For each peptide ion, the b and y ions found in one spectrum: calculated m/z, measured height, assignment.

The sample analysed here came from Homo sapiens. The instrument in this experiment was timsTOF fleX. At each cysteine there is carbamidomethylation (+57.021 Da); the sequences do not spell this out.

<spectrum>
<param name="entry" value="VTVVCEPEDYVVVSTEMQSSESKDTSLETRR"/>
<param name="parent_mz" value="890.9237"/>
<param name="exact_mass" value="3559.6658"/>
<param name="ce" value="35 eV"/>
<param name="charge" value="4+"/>
<mz>1437.177 1292.593 1291.588 1192.519 1185.084 1135.550 1086.016 1036.482 942.442 877.921 862.474 688.333 559.291 399.260</mz>
<i>0.189 0.547 0.377 0.443 1.000 0.812 0.198 0.717 0.472 0.349 0.396 0.434 0.462 0.594</i>
<annotation>"y25++" "b23++" "b11+" "b10+" "y21++" "y20++" "y19++" "y18++" "y16++" "y15++" "y7+" "b6+" "b5+" "b4+"</annotation>
</spectrum>

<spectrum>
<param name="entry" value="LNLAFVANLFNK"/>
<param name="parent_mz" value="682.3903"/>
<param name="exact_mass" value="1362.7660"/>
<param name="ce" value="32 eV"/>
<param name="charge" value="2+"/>
<mz>1023.562 952.525 843.472 805.457 706.388 635.351 412.255 341.218</mz>
<i>0.514 1.000 0.819 0.597 0.431 0.903 0.681 0.639</i>
<annotation>"y9+" "y8+" "b8+" "y7+" "y6+" "y5+" "b4+" "b3+"</annotation>
</spectrum>

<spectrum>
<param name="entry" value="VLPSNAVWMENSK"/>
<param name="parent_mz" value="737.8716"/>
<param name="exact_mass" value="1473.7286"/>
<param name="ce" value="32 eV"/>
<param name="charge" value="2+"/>
<mz>1262.583 1241.598 1165.531 1127.555 1078.499 964.456 893.419 867.472 794.350 681.393 608.271 582.325 477.230 348.188</mz>
<i>0.361 0.833 0.125 0.889 0.139 0.389 1.000 0.861 0.375 0.931 0.750 0.347 0.903 0.931</i>
<annotation>"y11+" "b11+" "y10+" "b10+" "y9+" "y8+" "y7+" "b8+" "y6+" "b7+" "y5+" "b6+" "y4+" "y3+"</annotation>
</spectrum>

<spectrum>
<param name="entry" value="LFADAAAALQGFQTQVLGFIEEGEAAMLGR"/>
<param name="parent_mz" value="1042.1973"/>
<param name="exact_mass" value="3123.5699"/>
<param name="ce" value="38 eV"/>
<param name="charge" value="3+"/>
<mz>1304.663 1197.610 1175.573 1062.488 972.515 933.446 804.403 747.382 731.372 660.335 547.302 476.265</mz>
<i>0.116 1.000 0.128 0.523 0.465 0.256 0.523 0.163 0.918 0.756 0.407 0.465</i>
<annotation>"b13+" "y22++" "y11+" "y10+" "b10+" "y9+" "y8+" "y7+" "b8+" "b7+" "y5+" "y4+"</annotation>
</spectrum>